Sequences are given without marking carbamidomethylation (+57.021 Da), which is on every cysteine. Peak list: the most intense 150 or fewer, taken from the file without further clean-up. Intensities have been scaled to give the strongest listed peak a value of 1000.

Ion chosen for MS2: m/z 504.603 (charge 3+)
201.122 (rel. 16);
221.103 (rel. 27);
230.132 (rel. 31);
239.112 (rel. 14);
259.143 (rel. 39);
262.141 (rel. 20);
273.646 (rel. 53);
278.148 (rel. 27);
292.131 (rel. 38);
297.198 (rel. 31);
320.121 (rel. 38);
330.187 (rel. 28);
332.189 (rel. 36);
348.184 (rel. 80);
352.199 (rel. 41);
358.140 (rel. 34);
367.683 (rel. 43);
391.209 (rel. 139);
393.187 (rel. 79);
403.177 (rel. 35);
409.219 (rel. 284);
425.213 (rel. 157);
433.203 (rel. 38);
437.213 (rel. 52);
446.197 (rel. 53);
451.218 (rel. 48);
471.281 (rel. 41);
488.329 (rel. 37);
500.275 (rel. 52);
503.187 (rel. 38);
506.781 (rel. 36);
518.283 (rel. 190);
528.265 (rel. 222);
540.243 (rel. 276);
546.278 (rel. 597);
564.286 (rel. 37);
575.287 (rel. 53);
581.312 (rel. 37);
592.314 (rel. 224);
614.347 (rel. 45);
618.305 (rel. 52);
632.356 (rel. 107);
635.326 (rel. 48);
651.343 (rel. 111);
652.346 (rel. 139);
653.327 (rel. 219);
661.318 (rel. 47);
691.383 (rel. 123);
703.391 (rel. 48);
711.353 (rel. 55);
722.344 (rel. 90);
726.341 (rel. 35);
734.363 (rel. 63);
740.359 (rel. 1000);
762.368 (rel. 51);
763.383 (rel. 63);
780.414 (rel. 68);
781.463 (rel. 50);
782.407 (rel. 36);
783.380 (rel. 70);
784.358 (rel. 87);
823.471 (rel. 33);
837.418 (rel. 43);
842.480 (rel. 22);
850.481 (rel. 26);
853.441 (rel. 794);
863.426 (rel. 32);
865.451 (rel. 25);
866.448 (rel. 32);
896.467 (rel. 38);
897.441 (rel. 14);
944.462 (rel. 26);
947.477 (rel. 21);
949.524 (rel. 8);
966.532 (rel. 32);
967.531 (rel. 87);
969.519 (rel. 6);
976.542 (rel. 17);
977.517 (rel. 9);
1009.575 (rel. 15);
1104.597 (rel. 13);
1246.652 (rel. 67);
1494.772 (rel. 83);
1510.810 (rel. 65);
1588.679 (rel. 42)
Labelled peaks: 740.359 (y6); 853.441 (y7); 546.278 (b5); 409.219 (b4); 540.243 (y4); 528.265 (b5-H2O); 653.327 (y5); 518.283 (a5); 425.213 (y3); 391.209 (b4-H2O); 722.344 (y6-H2O); 273.646 (b5++); 635.326 (y5-H2O); 352.199 (b3); 966.532 (y8); 330.187 (b6++); 221.103 (b2-H2O); 201.122 (int(LS)); 239.112 (b2)
Candidate: HTLGHLLSLDSYR [0.99]
Calculated monoisotopic mass: 1510.7892 Da
Matched intensity: 57%
Observed mass: 1510.787 Da

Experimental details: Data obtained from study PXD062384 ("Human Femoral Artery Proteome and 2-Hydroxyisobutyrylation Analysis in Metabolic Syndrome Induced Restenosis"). The origin of the sample is Homo sapiens. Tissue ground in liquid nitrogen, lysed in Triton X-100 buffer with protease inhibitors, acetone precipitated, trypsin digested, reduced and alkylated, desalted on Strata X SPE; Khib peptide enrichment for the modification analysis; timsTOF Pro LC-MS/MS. The digest was prepared with trypsin. Mass spectrometer used: timsTOF Pro. Multiply charged fragments may be listed at their singly charged m/z, since the data were charge-deconvoluted.